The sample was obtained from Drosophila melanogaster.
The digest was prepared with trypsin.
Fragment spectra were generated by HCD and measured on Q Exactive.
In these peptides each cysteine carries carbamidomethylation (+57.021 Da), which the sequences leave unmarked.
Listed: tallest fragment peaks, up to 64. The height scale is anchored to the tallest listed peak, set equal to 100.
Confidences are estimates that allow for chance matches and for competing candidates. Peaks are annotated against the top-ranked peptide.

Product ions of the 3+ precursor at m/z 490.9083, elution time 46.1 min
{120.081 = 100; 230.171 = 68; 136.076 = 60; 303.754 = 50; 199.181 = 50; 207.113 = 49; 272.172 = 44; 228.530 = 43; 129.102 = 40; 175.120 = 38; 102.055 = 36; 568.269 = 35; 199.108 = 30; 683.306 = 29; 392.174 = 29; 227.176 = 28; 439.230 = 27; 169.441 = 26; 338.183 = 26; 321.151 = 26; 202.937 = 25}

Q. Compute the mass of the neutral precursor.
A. 1469.703 Da [(m/z − 1.00728) × 3].

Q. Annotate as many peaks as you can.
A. 120.081 is imm. F | 136.076 is imm. Y | 199.181 is a2 | 175.120 is y1 | 102.055 is imm. E | 568.269 is y4 | 683.306 is y5 | 227.176 is b2 | 439.230 is y3 | 338.183 is y2 | 321.151 is y2-NH3

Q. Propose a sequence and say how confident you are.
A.
1. IIFPETSDETYR, probability 0.99

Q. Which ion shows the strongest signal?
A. m/z 120.081 is identified as imm. F, representing the immonium ion of phenylalanine.

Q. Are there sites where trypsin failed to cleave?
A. Count: 0.

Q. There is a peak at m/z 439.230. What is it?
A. m/z 439.230 is assigned as y3, that is, the last 3 residues (TYR), charge 1+.